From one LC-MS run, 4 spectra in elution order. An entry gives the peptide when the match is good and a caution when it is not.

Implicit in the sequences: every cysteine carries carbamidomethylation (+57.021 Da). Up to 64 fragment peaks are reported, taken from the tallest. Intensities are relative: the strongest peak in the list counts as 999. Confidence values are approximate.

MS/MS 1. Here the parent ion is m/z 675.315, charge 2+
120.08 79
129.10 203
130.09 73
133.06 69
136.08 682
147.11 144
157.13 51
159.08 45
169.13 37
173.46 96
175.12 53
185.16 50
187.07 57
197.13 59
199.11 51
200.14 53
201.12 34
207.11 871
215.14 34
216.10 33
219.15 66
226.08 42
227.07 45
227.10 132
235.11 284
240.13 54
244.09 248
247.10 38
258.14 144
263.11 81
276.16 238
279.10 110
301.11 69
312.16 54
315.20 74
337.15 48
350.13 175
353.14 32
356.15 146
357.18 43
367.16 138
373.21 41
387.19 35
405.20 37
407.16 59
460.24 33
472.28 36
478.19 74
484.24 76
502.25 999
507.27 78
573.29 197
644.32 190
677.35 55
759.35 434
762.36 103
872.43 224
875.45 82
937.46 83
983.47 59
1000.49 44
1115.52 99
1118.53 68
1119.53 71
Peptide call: unknown
Precursor neutral mass: 1348.615 Da

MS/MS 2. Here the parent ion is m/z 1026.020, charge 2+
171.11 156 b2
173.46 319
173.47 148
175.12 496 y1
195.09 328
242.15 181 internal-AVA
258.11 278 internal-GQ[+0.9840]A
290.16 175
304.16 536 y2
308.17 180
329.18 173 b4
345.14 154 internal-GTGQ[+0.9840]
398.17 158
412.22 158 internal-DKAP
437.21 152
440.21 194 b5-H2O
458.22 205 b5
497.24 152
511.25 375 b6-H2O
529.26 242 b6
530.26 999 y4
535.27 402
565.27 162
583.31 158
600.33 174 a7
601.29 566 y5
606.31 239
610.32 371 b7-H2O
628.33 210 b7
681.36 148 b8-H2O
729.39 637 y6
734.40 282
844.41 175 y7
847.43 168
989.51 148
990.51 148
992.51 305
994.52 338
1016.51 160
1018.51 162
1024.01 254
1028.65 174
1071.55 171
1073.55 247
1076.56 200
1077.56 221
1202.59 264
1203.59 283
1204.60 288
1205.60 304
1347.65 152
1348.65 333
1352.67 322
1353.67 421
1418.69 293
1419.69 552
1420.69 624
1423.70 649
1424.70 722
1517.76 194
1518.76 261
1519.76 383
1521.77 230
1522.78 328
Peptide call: LGTGQ[+0.9840]AVAFDMIDKAPEER picked at isotope +2 [75%]
Precursor neutral mass: 2050.025 Da (M+2 peak)

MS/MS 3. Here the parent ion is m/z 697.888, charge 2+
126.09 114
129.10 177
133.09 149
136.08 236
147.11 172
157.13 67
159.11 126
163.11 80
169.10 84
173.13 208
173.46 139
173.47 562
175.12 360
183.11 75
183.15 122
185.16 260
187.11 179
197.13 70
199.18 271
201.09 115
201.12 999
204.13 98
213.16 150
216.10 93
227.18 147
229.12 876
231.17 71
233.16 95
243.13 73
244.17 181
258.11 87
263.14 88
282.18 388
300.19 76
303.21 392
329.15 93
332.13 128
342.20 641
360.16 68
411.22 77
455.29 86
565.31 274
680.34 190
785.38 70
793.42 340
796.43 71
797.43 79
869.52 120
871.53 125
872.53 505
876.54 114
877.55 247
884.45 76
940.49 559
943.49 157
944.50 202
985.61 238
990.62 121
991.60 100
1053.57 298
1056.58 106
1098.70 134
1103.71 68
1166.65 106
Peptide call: no peptide assigned
Precursor neutral mass: 1393.761 Da

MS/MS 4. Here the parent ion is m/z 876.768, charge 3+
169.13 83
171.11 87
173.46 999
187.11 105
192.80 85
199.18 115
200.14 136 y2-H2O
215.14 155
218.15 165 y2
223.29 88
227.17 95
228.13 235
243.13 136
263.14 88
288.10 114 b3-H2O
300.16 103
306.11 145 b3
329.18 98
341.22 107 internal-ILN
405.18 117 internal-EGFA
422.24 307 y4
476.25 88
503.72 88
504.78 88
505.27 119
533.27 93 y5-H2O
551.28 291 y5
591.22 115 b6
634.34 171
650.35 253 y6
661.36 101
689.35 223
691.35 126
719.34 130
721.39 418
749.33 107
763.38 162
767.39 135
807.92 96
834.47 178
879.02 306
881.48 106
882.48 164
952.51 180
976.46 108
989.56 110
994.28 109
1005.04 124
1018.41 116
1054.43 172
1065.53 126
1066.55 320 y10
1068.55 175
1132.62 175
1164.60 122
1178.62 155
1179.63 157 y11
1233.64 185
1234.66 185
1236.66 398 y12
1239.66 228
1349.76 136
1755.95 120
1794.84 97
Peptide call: ASM[+15.9949]PGMMDTILNLGLTDISVEGFAK picked at isotope +1 [90%]
Theoretical neutral mass: 2626.2692 Da
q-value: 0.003
Precursor neutral mass: 2627.282 Da (M+1 peak)

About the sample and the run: Mouse cecal microbial communities were incubated anaerobically in diluted medium with inulin, either unlabeled or uniformly 13C-labeled, to trace substrate assimilation into proteins by proteomic stable isotope probing. Samples were taken over a 24-hour time course (0–24 h) with biological replicates and analysed by label-free metaproteomics. Enzyme: trypsin. Instrument and fragmentation method: Orbitrap Fusion, HCD.